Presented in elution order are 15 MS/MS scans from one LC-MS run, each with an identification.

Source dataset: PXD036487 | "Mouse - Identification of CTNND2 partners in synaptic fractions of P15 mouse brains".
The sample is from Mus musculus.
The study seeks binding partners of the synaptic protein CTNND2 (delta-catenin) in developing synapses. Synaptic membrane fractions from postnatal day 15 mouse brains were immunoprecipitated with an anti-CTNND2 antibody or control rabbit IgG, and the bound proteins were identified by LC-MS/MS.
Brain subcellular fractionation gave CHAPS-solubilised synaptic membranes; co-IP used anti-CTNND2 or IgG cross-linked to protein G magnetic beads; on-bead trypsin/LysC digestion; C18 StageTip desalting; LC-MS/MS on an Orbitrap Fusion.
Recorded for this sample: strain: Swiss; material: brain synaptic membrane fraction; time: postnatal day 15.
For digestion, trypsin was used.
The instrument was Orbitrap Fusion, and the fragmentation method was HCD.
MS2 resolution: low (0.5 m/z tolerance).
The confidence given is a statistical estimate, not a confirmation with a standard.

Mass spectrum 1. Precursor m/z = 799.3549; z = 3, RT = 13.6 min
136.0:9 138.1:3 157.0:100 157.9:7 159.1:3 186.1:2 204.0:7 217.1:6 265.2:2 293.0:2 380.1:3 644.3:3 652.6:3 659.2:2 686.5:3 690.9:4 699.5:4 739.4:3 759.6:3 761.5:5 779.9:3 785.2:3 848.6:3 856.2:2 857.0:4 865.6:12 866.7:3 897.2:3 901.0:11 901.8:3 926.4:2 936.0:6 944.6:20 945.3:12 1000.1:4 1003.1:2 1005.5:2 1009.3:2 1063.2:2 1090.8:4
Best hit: TDYESAGNNATYHGTKGEHTSR
Certainty: 0.90
Modifications: none
Calculated monoisotopic mass: 2395.0425 Da
Mass error: +0.2 ppm
Bond coverage: 8 of 21
Source protein: Catenin delta-2 (Ctnnd2, O35927)
Precursor neutral mass: 2395.043 Da
What each peak is: y1-18 at 157.0 | y18(2+) at 944.6 | y16(2+) at 865.6 | y17(2+) at 901.0 | Y immonium at 136.0 | b2 at 217.1 | y20(2+) at 1090.8 | y19-18(2+) at 1000.1 | y14(2+) at 779.9 | b3 at 380.1 | y6 at 686.5 | b12(2+) at 644.3

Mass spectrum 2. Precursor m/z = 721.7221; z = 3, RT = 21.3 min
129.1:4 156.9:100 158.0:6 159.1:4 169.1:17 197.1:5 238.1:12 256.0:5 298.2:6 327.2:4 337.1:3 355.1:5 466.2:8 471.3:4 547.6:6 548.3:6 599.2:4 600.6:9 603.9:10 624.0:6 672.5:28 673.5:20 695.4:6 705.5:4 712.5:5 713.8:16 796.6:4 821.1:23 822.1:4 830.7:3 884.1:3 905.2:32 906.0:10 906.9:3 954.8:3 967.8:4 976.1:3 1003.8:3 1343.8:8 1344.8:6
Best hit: ASPVPAPAEPPPQKTPTAAHAK
Certainty: 0.90
Modifications: none
Calculated monoisotopic mass: 2162.1484 Da
Mass error: -1.8 ppm
Bond coverage: 6 of 21
Source protein: Protein piccolo (Pclo, Q9QYX7)
Precursor neutral mass: 2162.144 Da
What each peak is: y18(2+) or b19(2+) at 905.2 | y13(2+) at 672.5 | y16(2+) at 821.1 | y3-18(2+) or b4-18(2+) at 169.1 | b3-18 at 238.1 | y18(3+) at 603.9 | y13 at 1343.8 | y7 at 695.4 | y13 iso1 at 1344.8 | y12(2+) at 624.0 | b3 at 256.0 | y1-18 at 129.1 | a4 at 327.2

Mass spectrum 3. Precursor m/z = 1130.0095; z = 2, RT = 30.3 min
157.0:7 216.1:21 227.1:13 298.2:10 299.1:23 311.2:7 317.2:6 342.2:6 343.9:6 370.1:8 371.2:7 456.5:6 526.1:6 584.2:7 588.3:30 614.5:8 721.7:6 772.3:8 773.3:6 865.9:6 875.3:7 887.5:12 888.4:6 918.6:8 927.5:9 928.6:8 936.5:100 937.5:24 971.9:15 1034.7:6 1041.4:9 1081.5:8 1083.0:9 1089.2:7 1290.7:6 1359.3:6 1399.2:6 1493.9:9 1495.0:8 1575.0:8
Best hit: SQTAPEAGNDTGNEDAIGGNVNK
Certainty: 0.90
Modifications: none
Calculated monoisotopic mass: 2258.0047 Da
Mass error: -0.1 ppm
Bond coverage: 8 of 22
Source protein: Cytosolic carboxypeptidase 6 (Agbl4, Q09LZ8)
Precursor neutral mass: 2258.004 Da
What each peak is: y19(2+) at 936.5 | y6 at 588.3 | b3-18 at 299.1 | b2 at 216.1 | y20(2+) at 971.9 | y9 at 887.5 | y19-18(2+) at 927.5 | b4-18 at 370.1 | y8 at 772.3 | b6 at 614.5 | y16 at 1575.0 | y3-18 at 342.2 | y9 iso1 at 888.4 | b3 at 317.2

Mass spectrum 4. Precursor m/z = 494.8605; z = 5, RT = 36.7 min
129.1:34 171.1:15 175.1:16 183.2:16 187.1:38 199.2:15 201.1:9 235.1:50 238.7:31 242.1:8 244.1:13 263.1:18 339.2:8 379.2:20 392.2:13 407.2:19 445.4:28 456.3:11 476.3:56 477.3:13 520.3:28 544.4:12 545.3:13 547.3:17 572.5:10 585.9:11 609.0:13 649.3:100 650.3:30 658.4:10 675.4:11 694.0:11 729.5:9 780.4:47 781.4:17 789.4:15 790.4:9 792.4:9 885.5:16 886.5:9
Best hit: LQQHNMPHTELGAKPLQAPGFR
Certainty: 0.99
Modifications: none
Calculated monoisotopic mass: 2469.2699 Da
Mass error: -1.5 ppm
Bond coverage: 11 of 21
Precursor neutral mass: 2469.266 Da
What each peak is: y4 at 476.3 | y4(2+) at 238.7 | y3 at 379.2 | y5 at 547.3 | y1 at 175.1 | y8 at 885.5 | y4 iso1 at 477.3 | b10(2+) at 609.0 | b9(2+) at 544.4 | y6 at 675.4 | b12(2+) at 694.0 | b13(2+) at 729.5 | y8 iso1 at 886.5 | b2 at 242.1

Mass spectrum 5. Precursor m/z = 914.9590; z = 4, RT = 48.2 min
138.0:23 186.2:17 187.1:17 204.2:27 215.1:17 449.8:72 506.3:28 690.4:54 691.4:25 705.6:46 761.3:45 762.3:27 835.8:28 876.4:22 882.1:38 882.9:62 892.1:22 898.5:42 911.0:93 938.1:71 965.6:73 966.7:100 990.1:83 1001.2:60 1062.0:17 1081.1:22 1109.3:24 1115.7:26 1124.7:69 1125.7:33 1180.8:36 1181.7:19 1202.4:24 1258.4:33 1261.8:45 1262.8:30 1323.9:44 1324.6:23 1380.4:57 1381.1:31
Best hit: RLEAENGPTPSPGRSPLDSQASPGLMLHAGAATSQR
Certainty: 0.90
Modifications: none
Calculated monoisotopic mass: 3655.8125 Da
Mass error: -1.5 ppm
Bond coverage: 9 of 35
Source protein: 3',5'-cyclic-AMP phosphodiesterase 4A (Pde4a, O89084)
Precursor neutral mass: 3655.807 Da
What each peak is: b29(3+) at 990.1 | y9(2+) at 449.8 | b18(2+) at 938.1 | b22(2+) at 1124.7 | b27(2+) at 1380.4 | y7 at 690.4 | y14(2+) at 705.6 | y8 at 761.3 | b26(2+) at 1323.9 | y9 at 898.5 | b25(2+) at 1258.4 | y10(2+) at 506.3 | y25(3+) at 835.8 | y8 iso1 at 762.3 | b22-18(2+) at 1115.7 | y7 iso1 at 691.4 | y18(2+) at 892.1 | b21(2+) at 1081.1

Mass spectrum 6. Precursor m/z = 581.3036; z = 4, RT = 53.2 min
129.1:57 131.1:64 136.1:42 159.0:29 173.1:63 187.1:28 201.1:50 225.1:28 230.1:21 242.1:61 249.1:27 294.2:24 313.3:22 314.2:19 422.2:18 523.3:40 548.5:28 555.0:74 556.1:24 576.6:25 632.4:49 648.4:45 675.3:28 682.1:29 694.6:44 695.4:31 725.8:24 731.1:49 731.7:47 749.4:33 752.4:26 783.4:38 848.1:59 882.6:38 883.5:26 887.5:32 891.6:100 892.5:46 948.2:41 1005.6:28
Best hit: LQADLSELREASEQTQTKFK
Certainty: 0.99
Modifications: none
Calculated monoisotopic mass: 2321.1863 Da
Mass error: -0.4 ppm
Bond coverage: 10 of 19
Source protein: FK506-binding protein 15 (Fkbp15, Q6P9Q6)
Precursor neutral mass: 2321.185 Da
What each peak is: y15(2+) at 891.6 | b2 at 242.1 | y14(2+) at 848.1 | y1-18 at 129.1 | y16(3+) at 632.4 | y18(3+) at 694.6 | y16(2+) at 948.2 | y4 at 523.3 | y13(2+) at 783.4 | b2-17 at 225.1 | y17(2+) at 1005.6 | y6 at 752.4 | y2 at 294.2 | b3 at 313.3 | y3 at 422.2

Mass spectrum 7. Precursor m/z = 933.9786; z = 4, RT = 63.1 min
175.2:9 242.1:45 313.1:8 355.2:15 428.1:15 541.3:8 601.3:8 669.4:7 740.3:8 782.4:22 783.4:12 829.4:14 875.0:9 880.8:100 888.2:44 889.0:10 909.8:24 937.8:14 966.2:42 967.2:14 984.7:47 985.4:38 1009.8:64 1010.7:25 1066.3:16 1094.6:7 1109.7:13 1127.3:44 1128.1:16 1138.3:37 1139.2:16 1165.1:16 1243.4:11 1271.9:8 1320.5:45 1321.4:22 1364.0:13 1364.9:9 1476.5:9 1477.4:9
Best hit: IQIPDSQPQSPGPLGSLSGVGSSGGLSNRNEDNALKR
Certainty: 0.90
Modifications: none
Calculated monoisotopic mass: 3731.8827 Da
Mass error: +0.7 ppm
Bond coverage: 16 of 36
Source protein: WD repeat-containing protein 81 (Wdr81, Q5ND34)
Precursor neutral mass: 3731.885 Da
What each peak is: y27(3+) at 880.8 | y20(2+) at 1009.8 | y30(3+) at 984.7 | y27(2+) at 1320.5 | b2 at 242.1 | y17(2+) at 888.2 | y34(3+) at 1127.3 | y19(2+) at 966.2 | y23(2+) at 1138.3 | y28(3+) at 909.8 | b7 at 782.4 | y21(2+) at 1066.3 | b3 at 355.2 | y25(3+) at 829.4 | y18(2+) at 937.8 | y22(2+) at 1109.7 | y28(2+) at 1364.0 | b7 iso1 at 783.4 | y25(2+) at 1243.4 | y30(2+) at 1476.5 | y1 at 175.2 | y5 at 601.3 | y22(3+) at 740.3 | y26(2+) at 1271.9 | b10 at 1094.6

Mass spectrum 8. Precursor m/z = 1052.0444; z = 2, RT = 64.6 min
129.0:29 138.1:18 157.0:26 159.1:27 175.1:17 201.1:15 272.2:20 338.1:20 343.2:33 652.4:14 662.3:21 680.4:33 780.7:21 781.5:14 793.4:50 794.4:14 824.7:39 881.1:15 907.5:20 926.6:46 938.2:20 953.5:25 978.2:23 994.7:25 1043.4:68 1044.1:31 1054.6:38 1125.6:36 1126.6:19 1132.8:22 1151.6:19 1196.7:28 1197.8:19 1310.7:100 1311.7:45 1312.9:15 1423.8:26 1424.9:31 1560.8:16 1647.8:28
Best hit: DLNISHINAATGTSASLVYR
Certainty: 0.99
Modifications: none
Calculated monoisotopic mass: 2102.0756 Da
Mass error: -0.7 ppm
Bond coverage: 13 of 19
Source protein: Protocadherin 9 (Pcdh9, F8VPK8)
Precursor neutral mass: 2102.074 Da
What each peak is: y13 at 1310.7 | p-18(2+) at 1043.4 | b7 at 793.4 | y13 iso1 at 1311.7 | y16(2+) at 824.7 | y10 at 1054.6 | y11 at 1125.6 | b3 at 343.2 | b6 at 680.4 | y12 at 1196.7 | y16 at 1647.8 | y14 at 1423.8 | y9 at 953.5 | y19(2+) at 994.7 | b6-18 at 662.3 | y18(2+) at 938.2 | b8 at 907.5 | y2 at 338.1 | y12 iso1 at 1197.8 | y11 iso1 at 1126.6 | y1 at 175.1 | y15 at 1560.8 | a2 at 201.1 | y17(2+) at 881.1 | a6 at 652.4 | b7 iso1 at 794.4

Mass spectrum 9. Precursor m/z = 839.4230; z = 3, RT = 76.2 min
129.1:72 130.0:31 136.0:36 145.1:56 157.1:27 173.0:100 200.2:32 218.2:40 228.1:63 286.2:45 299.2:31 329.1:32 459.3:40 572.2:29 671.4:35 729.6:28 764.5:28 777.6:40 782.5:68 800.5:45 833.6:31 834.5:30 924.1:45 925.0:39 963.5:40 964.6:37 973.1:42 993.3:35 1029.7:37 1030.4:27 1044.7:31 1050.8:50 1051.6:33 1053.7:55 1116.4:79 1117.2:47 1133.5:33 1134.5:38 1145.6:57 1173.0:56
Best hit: TALMNMDREAKEYYEVIIQAK
Certainty: 0.99
Modifications: none
Calculated monoisotopic mass: 2515.2451 Da
Mass error: +0.8 ppm
Bond coverage: 10 of 20
Source protein: Cadherin-20 (Cdh20, Q9Z0M3)
Precursor neutral mass: 2515.247 Da
What each peak is: b2 at 173.0 | y18(2+) at 1116.4 | y1-18 at 129.1 | a2 at 145.1 | y19(2+) at 1173.0 | y17(2+) at 1050.8 | b3 at 286.2 | y7 at 800.5 | b16(2+) at 973.1 | b13(2+) at 777.6 | y2 at 218.2 | y8 at 963.5 | y4 at 459.3 | b17(2+) at 1029.7 | Y immonium at 136.0 | y6 at 671.4 | b10 at 1133.5 | p-18(3+) at 833.6 | y5 at 572.2

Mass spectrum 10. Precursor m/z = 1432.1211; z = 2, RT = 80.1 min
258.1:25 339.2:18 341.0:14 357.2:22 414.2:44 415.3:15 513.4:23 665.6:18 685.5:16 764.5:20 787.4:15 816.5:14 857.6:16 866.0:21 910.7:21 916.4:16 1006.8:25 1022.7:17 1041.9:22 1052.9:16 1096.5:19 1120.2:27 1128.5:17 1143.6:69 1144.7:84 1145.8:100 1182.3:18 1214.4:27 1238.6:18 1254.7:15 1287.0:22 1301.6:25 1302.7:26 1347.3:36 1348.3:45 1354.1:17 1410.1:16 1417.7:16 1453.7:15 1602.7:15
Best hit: WVDSSPENSGSDWDSAPETMGDVGPLK
Certainty: 0.90
Modifications: none
Calculated monoisotopic mass: 2862.2290 Da
Mass error: -0.5 ppm
Bond coverage: 9 of 26
Source protein: Uncharacterized protein C6orf47 homolog (D17h6s53e, Q9Z1R4)
Precursor neutral mass: 2862.228 Da
What each peak is: y11 at 1143.6 | y4 at 414.2 | a2 at 258.1 | y13 at 1301.6 | y5 at 513.4 | y3 at 357.2 | y21(2+) at 1096.5 | y3-18 at 339.2 | b11-18 at 1128.5 | y7 at 685.5 | y4 iso1 at 415.3 | y15 at 1602.7 | y8 at 816.5

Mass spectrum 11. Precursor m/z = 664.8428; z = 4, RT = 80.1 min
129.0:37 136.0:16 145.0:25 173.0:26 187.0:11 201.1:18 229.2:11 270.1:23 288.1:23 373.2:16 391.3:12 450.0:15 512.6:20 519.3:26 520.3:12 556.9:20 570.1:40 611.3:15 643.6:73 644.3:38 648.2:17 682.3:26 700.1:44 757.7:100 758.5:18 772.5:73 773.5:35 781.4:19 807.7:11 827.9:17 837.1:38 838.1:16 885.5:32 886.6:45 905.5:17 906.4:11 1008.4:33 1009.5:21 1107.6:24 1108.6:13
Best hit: KISSLDQLVEGESYVCGSIEPFKK
Certainty: 0.90
Modifications: none
Calculated monoisotopic mass: 2655.3466 Da
Mass error: -1.7 ppm
Bond coverage: 8 of 23
Source protein: Serine/threonine-protein kinase DCLK1 (Dclk1, Q9JLM8)
Precursor neutral mass: 2655.342 Da
What each peak is: y14(2+) at 772.5 | y16(2+) at 886.6 | y15(2+) at 837.1 | b6 at 644.3 | y1-18 at 129.0 | y9 at 1008.4 | b8 at 885.5 | y4 at 519.3 | y10 at 1107.6 | y9 iso1 at 1009.5 | y15-18(2+) at 827.9 | y8 at 905.5 | Y immonium at 136.0 | y10 iso1 at 1108.6 | y4 iso1 at 520.3 | y8 iso1 at 906.4

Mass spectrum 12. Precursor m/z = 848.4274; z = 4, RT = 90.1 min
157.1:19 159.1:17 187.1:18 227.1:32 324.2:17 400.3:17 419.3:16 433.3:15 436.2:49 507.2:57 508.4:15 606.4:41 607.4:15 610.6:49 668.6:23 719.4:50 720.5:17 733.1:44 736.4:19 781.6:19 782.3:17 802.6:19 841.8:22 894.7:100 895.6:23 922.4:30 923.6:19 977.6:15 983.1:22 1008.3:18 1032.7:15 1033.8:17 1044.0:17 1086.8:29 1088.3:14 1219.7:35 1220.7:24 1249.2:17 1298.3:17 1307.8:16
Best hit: RLSIFADKAFADEPPEPEASPSLWEIEFAK
Certainty: 0.90
Modifications: none
Calculated monoisotopic mass: 3389.6820 Da
Mass error: -0.4 ppm
Bond coverage: 7 of 29
Source protein: Small ribosomal subunit protein mS31 (Mrps31, Q61733)
Precursor neutral mass: 3389.680 Da
What each peak is: b16(2+) at 894.7 | y10(2+) or b11(2+) at 610.6 | b13(2+) at 733.1 | y10 at 1219.7 | y7 at 922.4 | b20(2+) at 1086.8 | b12(2+) at 668.6 | y6 at 736.4 | b14(2+) at 781.6 | y7 iso1 at 923.6 | y14(2+) at 802.6 | W immonium at 159.1 | a12 at 1307.8

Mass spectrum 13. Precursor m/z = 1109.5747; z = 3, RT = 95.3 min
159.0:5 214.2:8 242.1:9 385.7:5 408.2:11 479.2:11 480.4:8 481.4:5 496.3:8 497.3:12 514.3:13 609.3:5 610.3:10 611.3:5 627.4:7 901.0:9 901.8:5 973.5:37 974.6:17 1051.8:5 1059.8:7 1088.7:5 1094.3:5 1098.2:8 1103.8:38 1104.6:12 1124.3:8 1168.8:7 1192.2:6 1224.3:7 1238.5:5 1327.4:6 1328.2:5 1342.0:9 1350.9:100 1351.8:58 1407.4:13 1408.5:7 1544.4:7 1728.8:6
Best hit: QLNSALPQDIESLTGGLTGSKGADPPEFAALTK
Certainty: 0.90
Modifications: none
Calculated monoisotopic mass: 3325.7042 Da
Mass error: -0.6 ppm
Bond coverage: 8 of 32
Source protein: Liprin-alpha-2 (Ppfia2, Q8BSS9)
Precursor neutral mass: 3325.702 Da
What each peak is: y27(2+) at 1350.9 | p-18(3+) at 1103.8 | y9 at 973.5 | y9 iso1 at 974.6 | y28(2+) at 1407.4 | b5 at 514.3 | b5-17 at 497.3 | b6-17 at 610.3 | y27(3+) at 901.0 | y27-18(2+) at 1342.0 | b2 at 242.1 | b5-18 at 496.3 | y23(2+) at 1124.3 | a2 at 214.2 | b24-18(2+) at 1168.8 | b6 at 627.4 | y22(2+) at 1059.8 | y10 at 1088.7 | b6-18 at 609.3 | y25(2+) at 1238.5 | b6-17 iso1 at 611.3

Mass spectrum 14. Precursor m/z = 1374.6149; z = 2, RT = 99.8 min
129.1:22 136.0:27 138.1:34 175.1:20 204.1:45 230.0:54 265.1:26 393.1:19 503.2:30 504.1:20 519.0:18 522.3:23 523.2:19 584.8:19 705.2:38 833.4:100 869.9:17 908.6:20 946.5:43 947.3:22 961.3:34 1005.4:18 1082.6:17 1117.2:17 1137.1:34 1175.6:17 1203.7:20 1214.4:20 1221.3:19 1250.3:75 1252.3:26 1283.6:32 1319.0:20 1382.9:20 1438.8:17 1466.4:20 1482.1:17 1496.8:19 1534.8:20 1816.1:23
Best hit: TYFFSAESPEEQEAWIQAMGEAAR
Certainty: 0.90
Modifications: none
Calculated monoisotopic mass: 2747.2173 Da
Mass error: -0.8 ppm
Bond coverage: 8 of 23
Source protein: Pleckstrin homology domain-containing family A member 6 (Plekha6, Q7TQG1)
Precursor neutral mass: 2747.215 Da
What each peak is: y8 at 833.4 | y9 at 946.5 | y7 at 705.2 | y5 at 503.2 | Y immonium at 136.0 | b2 at 265.1 | y9 iso1 at 947.3 | y11 at 1203.7 | y1 at 175.1 | y16(2+) at 908.6

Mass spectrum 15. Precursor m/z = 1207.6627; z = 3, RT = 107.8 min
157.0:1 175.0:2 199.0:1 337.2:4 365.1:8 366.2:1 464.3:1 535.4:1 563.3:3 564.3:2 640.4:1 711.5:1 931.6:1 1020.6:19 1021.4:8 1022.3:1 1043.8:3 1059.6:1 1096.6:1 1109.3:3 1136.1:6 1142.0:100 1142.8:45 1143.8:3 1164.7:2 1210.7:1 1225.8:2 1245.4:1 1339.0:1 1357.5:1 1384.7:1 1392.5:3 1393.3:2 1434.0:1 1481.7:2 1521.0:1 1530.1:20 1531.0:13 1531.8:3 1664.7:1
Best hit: VVPPGIPPGTQTLFLQDNSIAHLEQGSLAPLAALR
Certainty: 0.90
Modifications: none
Calculated monoisotopic mass: 3619.9726 Da
Mass error: -1.8 ppm
Bond coverage: 3 of 34
Source protein: Leucine-rich repeat-containing protein 24 (Lrrc24, Q8BHA1)
Precursor neutral mass: 3619.966 Da
What each peak is: y33(3+) or b22(2+) at 1142.0 | y29(2+) at 1530.1 | y29(3+) at 1020.6 | a4 at 365.1 | b6 at 563.3 | y21(2+) at 1109.3 | y28(2+) at 1481.7 | b6 iso1 at 564.3